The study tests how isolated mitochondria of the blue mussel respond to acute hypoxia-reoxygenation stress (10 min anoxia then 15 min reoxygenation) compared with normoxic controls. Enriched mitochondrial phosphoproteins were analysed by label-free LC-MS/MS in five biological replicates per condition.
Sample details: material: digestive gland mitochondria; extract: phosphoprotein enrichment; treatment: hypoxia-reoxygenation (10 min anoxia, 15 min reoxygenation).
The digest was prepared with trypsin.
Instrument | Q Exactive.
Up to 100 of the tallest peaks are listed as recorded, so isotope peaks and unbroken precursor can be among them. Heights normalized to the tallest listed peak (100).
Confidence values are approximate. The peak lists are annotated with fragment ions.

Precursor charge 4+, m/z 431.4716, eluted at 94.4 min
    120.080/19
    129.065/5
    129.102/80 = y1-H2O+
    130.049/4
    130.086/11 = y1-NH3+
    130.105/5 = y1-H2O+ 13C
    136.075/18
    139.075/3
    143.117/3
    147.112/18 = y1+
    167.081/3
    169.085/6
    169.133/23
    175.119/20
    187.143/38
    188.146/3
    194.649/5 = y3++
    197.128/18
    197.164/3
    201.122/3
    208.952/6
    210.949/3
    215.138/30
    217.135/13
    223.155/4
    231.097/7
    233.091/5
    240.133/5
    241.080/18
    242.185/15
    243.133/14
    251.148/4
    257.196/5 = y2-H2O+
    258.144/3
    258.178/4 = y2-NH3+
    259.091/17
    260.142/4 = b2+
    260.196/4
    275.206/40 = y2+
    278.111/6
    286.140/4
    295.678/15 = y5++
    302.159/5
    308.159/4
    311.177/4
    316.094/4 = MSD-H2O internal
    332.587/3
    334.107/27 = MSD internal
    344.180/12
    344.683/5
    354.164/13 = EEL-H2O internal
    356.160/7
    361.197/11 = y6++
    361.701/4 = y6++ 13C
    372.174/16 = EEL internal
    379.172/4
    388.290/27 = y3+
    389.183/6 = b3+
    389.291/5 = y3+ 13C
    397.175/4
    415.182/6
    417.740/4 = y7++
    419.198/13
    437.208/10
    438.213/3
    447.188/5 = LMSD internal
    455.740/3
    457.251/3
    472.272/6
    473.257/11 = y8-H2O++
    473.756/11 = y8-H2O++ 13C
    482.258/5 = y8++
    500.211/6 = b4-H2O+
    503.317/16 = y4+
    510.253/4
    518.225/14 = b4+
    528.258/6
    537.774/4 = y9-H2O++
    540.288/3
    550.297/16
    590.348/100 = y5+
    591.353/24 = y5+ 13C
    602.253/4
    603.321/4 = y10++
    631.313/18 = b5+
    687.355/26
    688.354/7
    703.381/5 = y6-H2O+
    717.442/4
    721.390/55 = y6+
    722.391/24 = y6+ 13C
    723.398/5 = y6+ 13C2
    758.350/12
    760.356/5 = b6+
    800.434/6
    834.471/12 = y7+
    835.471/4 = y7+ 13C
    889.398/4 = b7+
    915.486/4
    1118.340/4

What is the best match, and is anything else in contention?
MKEELEELMSDIKK 99%

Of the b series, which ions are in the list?
b2, b3, b4, b5, b6 and b7.

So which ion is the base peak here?
That peak, m/z 590.348, is y5+: the last 5 residues (SDIKK), charge 1+.

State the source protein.
STX1A (MEDL_1266, A0A8S3PPB4), residues 73 to 86.